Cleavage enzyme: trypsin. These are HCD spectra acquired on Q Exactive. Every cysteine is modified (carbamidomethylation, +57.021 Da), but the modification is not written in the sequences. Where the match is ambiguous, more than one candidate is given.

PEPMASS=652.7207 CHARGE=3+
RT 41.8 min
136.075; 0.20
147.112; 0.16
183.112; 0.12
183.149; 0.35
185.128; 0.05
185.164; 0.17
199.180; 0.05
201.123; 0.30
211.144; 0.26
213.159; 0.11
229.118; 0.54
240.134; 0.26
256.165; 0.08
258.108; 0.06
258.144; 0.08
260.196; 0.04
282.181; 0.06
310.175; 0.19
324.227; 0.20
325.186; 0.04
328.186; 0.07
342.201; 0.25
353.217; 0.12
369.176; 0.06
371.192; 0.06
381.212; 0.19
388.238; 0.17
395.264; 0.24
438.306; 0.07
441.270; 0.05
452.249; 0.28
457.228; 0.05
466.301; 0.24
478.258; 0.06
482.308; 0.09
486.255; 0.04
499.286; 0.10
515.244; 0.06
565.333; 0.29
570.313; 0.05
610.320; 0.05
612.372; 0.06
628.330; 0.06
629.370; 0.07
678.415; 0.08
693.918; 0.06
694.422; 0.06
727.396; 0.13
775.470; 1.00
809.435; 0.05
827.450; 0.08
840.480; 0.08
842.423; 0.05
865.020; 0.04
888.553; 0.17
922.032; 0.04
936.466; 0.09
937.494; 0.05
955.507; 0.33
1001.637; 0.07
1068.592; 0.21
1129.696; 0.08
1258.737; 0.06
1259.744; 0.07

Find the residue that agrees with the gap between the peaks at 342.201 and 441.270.
Subtraction gives 99.069, which matches the residue mass of valine (V) (99.068).

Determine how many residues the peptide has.
Number of residues: 17.

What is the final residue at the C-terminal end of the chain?
That is lysine (K).

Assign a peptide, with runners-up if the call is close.
  IDLVEKEQILPIIAAYK, probability 99%

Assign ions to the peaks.
136.075: imm Y; 147.112: y1; 183.149: int LP-CO; 185.128: int IA; 185.164: int LV-CO; 201.123: a2; 211.144: int LP; 213.159: int LV; 229.118: b2; 240.134: int EK-H2O; 256.165: int IAA; 258.108: int EQ; 258.144: int EK; 310.175: y2; 324.227: int ILP; 328.186: int DLV; 342.201: b3; 371.192: int EQI; 381.212: y3; 388.238: y7^2; 395.264: int PIIA; 441.270: b4; 452.249: y4; 457.228: int DLVE; 466.301: int PIIAA; 478.258: b8^2; 486.255: int VEKE; 499.286: int KEQI; 515.244: int EKEQ; 565.333: y5; 570.313: b5; 678.415: y6; 693.918: y12^2; 694.422: y12^2+i; 775.470: y7; 809.435: b7-H2O; 827.450: b7; 888.553: y8; 922.032: y16^2; 937.494: b8-H2O; 955.507: b8; 1001.637: y9; 1068.592: b9; 1129.696: y10; 1258.737: y11; 1259.744: y11+i

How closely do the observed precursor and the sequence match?
Error +3.0 ppm vs. calculated m/z 652.7187.